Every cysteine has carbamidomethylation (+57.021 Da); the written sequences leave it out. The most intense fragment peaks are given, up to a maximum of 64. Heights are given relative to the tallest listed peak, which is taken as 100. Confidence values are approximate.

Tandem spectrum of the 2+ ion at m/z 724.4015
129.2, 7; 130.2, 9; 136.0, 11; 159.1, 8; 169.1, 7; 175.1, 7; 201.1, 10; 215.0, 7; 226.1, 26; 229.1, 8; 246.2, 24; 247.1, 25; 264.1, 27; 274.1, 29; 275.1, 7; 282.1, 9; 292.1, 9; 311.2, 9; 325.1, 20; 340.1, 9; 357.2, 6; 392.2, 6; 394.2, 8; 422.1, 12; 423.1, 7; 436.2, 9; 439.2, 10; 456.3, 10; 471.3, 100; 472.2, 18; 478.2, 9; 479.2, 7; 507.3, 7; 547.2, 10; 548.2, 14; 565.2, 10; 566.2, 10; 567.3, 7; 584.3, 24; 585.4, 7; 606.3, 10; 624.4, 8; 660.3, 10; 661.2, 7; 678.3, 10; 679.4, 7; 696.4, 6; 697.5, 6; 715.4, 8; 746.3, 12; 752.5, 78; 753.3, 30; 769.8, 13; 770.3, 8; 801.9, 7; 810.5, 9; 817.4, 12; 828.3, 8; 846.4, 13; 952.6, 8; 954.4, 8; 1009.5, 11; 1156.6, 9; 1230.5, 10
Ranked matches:
- QYFGSIPALPQVK (confidence 0.99)
Modifications: none; Error: +0.9 ppm; Intensity explained: 57%; Cleavages seen: 8 of 12; Organism: Trichodesmium erythraeum
Assigned peaks:
m/z 246.2: y2
m/z 471.3: y4
m/z 584.3: y5
m/z 752.5: y7
m/z 952.6: y9
m/z 1009.5: y10
m/z 1156.6: y11
m/z 660.3: y12 2+
m/z 292.1: b2
m/z 439.2: b3
m/z 696.4: b6
m/z 129.2: y1-H2O
m/z 229.1: y2-NH3
m/z 357.2: y3-NH3
m/z 274.1: b2-H2O
m/z 422.1: b3-NH3
m/z 478.2: b4-H2O
m/z 565.2: b5-H2O
m/z 678.3: b6-H2O
m/z 846.4: b8-H2O
m/z 264.1: a2
m/z 715.4: parent-H2O 2+
m/z 136.0: Imm-Y
m/z 472.2: y4 13C
m/z 585.4: y5 13C
m/z 753.3: y7 13C

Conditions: The sample was taken from Trichodesmium erythraeum IMS101. Sample conditions: strain: IMS101. The digestion used trypsin. The data come from Orbitrap Fusion. Fragment tolerance: 0.5 m/z.